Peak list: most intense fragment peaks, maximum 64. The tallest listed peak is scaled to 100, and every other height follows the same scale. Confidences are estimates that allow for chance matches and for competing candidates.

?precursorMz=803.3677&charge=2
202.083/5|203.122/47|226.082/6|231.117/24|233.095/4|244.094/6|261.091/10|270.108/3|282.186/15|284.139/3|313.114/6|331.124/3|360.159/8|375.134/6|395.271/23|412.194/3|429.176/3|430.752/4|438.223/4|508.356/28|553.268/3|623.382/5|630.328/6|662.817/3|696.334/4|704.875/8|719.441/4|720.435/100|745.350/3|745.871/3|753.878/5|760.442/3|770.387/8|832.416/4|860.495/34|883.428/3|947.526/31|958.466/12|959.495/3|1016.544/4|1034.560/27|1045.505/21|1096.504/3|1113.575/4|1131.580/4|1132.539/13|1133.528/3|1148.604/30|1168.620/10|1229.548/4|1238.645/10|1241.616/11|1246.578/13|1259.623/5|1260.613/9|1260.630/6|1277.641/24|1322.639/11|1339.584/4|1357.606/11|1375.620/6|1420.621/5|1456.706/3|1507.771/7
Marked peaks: y2+ +TR(+6.02) 282.186 | y3+ +L 395.271 | y4+ +I 508.356 | y5+ +D 623.382 | y6+ +P 720.435 | y8+ +GT(+79.97) 958.466 | y9+ +S 1045.505 | y10+ +S 1132.539 | y11+ +N 1246.578 | y12+ +E 1375.620 | b2+ +VM 231.117 | b3+ +E 360.159 | y8-H3PO4+ 860.495 | y8-H3PO4++ 430.752 | y9-H3PO4+ 947.526 | y10-H3PO4+ 1034.560 | y11-H3PO4+ 1148.604 | y11-NH3+ 1229.548 | y12-H3PO4+ 1277.641 | y12-H2O+ 1357.606 | a2+ 203.122 | int. NS 202.083 | int. EN-H2O 226.082 | int. ME-CO 233.095 | int. EN 244.094 | int. ME 261.091 | int. ENS-H2O 313.114 | int. ENS 331.124 | int. MEN 375.134
Interpretation: VMENSSGT(+79.97)PDILTR(+6.02) (prob. 99%)
Monoisotopic mass: 1604.7213 Da | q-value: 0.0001 | Protein match: Aurora kinase B (AURKB, Q96GD4) | Position in protein: 57-70 | Precursor neutral mass: 1604.721 Da

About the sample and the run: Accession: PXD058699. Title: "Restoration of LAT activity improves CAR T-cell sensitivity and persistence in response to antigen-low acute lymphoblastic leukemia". The sample was prepared from Homo sapiens. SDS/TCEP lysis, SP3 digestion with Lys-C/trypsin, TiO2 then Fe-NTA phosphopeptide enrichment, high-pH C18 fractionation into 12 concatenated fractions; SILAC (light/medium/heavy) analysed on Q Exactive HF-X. The protein sample was treated with trypsin for digestion. The instrument in this experiment was Q Exactive HF-X. The peak lists were processed by MaxQuant, which moves fragments of known charge to their 1+ m/z.